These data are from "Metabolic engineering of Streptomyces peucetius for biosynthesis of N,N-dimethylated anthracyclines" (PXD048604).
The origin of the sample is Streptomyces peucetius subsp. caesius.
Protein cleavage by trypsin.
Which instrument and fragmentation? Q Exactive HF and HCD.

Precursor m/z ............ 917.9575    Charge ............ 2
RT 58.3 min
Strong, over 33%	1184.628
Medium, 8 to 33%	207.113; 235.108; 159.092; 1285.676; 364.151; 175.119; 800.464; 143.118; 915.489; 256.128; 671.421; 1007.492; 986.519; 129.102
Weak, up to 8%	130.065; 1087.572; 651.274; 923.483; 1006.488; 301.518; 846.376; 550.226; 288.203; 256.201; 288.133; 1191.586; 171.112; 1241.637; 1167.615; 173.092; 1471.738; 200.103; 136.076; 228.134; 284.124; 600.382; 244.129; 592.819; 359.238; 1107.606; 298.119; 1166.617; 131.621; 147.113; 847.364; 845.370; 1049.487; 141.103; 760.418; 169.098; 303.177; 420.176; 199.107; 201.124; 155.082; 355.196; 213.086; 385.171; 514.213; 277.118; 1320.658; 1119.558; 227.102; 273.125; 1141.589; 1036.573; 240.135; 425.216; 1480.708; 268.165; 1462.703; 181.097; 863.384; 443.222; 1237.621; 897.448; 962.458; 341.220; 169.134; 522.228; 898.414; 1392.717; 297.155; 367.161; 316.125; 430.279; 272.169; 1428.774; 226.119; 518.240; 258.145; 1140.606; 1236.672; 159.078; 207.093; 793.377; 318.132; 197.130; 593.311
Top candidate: SFEWTPTADEAGLAALR
Chance of being right: 99%
Calculated monoisotopic mass: 1833.8897 Da
Mass error: +5.8 ppm
Intensity explained: 59%
Organism: Streptomyces peucetius
Assignments:
| m/z | ion |
|---|---|
| 143.118 | internal GL-CO |
| 155.082 | internal TA-H2O |
| 159.092 | W immonium |
| 171.112 | internal GL |
| 173.092 | internal TA |
| 175.119 | y1 |
| 181.097 | internal TP-H2O |
| 199.107 | internal TP |
| 207.113 | a2 |
| 235.108 | b2 |
| 277.118 | internal FE |
| 288.133 | internal WT |
| 288.203 | y2 |
| 359.238 | y3 |
| 364.151 | b3 |
| 385.171 | internal PTAD |
| 430.279 | y4 |
| 514.213 | internal PTADE |
| 550.226 | b4 |
| 592.819 | y12(2+) |
| 600.382 | y6 |
| 651.274 | b5 |
| 671.421 | y7 |
| 800.464 | y8 |
| 915.489 | y9 |
| 986.519 | y10 |
| 1087.572 | y11 |
| 1166.617 | y12-H2O |
| 1167.615 | y12-NH3 |
| 1184.628 | y12 |
| 1285.676 | y13 |
| 1471.738 | y14 |